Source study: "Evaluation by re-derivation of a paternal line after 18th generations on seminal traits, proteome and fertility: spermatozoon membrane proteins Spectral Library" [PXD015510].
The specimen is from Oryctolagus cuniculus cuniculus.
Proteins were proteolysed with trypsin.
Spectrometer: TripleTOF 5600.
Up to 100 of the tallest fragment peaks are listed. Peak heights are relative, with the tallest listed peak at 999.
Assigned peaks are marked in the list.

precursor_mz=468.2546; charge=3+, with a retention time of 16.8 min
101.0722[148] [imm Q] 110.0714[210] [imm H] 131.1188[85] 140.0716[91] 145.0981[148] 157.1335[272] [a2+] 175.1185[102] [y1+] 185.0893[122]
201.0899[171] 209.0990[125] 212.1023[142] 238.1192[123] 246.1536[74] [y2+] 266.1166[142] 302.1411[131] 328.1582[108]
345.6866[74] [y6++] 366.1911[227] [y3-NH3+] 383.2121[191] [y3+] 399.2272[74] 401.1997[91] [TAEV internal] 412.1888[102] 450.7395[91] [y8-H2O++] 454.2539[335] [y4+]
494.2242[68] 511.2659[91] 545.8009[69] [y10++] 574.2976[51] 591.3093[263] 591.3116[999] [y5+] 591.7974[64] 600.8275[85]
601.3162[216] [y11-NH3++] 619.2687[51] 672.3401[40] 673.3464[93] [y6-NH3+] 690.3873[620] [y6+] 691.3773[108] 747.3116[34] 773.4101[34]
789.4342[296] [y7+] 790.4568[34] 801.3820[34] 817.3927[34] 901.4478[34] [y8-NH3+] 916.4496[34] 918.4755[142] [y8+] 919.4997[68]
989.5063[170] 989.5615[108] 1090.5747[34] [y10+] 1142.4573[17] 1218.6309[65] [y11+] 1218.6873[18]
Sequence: ALQTAEVVHAHAR - confident, 99%
Modifications: none; Chemical formula: C60H99N21O18; Calculated mass: 1401.7477 Da; Error: -4.1 ppm; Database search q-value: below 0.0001; Species: Oryctolagus cuniculus